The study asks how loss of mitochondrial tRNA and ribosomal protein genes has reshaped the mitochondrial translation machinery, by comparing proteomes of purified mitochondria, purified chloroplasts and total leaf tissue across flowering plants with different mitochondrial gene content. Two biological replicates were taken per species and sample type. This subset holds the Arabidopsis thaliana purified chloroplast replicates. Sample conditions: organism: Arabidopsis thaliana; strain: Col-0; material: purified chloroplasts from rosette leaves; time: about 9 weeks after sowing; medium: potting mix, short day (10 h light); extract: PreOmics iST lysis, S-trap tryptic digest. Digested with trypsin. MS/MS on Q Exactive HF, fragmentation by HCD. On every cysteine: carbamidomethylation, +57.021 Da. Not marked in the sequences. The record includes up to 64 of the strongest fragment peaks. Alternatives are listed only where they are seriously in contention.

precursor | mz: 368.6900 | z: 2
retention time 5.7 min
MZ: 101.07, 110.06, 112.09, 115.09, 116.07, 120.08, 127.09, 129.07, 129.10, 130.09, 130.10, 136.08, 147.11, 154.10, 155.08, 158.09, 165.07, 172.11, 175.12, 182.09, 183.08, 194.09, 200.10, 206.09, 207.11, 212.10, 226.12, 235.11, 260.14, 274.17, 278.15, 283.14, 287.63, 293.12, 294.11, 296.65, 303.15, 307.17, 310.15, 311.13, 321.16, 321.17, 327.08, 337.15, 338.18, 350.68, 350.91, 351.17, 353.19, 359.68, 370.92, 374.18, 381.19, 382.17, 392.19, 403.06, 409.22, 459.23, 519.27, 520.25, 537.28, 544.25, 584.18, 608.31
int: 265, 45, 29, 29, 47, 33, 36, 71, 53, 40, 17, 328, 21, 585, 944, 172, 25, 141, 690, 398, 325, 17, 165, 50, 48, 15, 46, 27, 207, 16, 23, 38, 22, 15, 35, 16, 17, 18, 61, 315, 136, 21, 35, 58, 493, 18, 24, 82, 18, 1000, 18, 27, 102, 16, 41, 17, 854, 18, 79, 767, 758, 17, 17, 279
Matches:
1. QAGAFSR, 65%
2. other, 35%
Measured neutral mass: 735.365 Da
Fragment assignments: 101.07 a1, 112.09 imm R-NH3, 120.08 imm F, 129.07 int(AG), 158.09 y1-NH3, 172.11 a2, 175.12 y1, 182.09 b2-H2O, 183.08 b2-NH3, 200.10 b2, 207.11 int(FS-CO), 235.11 int(FS), 260.14 y5-H2O(2+), 310.15 b4-H2O, 311.13 b4-NH3, 359.68 p-H2O(2+), 392.19 y3-NH3, 409.22 y3, 519.27 y5-H2O, 520.25 y5-NH3, 537.28 y5, 544.25 b6-H2O, 608.31 y6